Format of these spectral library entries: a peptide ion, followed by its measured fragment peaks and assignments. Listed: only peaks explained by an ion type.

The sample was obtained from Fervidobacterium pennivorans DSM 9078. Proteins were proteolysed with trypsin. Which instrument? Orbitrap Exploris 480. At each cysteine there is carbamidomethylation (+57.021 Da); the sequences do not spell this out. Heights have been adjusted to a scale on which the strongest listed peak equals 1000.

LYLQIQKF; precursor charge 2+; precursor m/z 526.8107
120.081 (714) (imm F)
136.076 (1000) (imm Y)
166.086 (56) (y_1)
214.155 (69) (int(LQ-CO))
242.150 (532) (int(LQ))
249.159 (954) (a_2)
257.160 (99) (int(QK))
277.155 (451) (b_2)
294.181 (308) (y_2)
355.234 (112) (int(LQI))
370.207 (67) (int(QIQ))
390.237 (50) (b_3)
404.230 (75) (y_3-H2O)
405.212 (264) (y_3-NH3)
422.239 (80) (y_3)
518.298 (83) (b_4)
535.320 (117) (y_4)
646.360 (123) (y_5-NH3)
663.381 (68) (y_5)
776.465 (252) (y_6)
P(correct): 99%

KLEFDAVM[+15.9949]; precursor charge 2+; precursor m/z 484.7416
120.081 (81) (imm F)
143.118 (23) (int(AV-CO))
166.053 (1000) (y_1)
171.113 (20) (int(AV))
201.123 (61) (y_2-CH4SO)
214.191 (21) (a_2)
215.140 (20) (int(LE-CO))
242.187 (22) (b_2)
243.134 (25) (int(LE))
263.103 (22) (int(FD))
265.122 (72) (y_2)
272.162 (19) (y_3-CH4SO)
286.139 (17) (int(DAV))
334.140 (46) (int(FDA))
353.218 (28) (b_3-H2O)
371.228 (45) (b_3)
374.135 (36) (int(EFD-H2O))
392.145 (30) (int(EFD))
433.206 (17) (int(FDAV))
452.740 (34) (precursor-CH4SO²⁺)
463.178 (47) (int(EFDA))
518.295 (21) (b_4)
534.252 (21) (y_5-CH4SO)
615.312 (23) (b_5-H2O)
633.322 (70) (b_5)
676.364 (46) (a_6)
686.350 (25) (b_6-H2O)
704.359 (164) (b_6)
775.437 (49) (a_7)
803.427 (62) (b_7)
P(correct): 99%

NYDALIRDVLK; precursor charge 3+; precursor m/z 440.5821
129.102 (558) (y_1-H2O)
130.086 (608) (y_1-NH3)
136.075 (767) (imm Y)
147.113 (879) (y_1)
159.076 (122) (int(DA-CO))
187.071 (89) (int(DA))
250.118 (569) (a_2)
260.197 (177) (y_2)
261.088 (56) (b_2-NH3)
315.698 (121) (y_5²⁺)
350.137 (54) (int(YDA))
359.265 (144) (y_3)
372.241 (334) (y_6²⁺)
428.784 (308) (y_7²⁺)
464.302 (1000) (y_8²⁺)
513.304 (73) (y_9-NH3²⁺)
521.815 (484) (y_9²⁺)
603.347 (84) (y_10²⁺)
630.395 (79) (y_5)
743.479 (170) (y_6)
927.596 (108) (y_8)
P(correct): 99%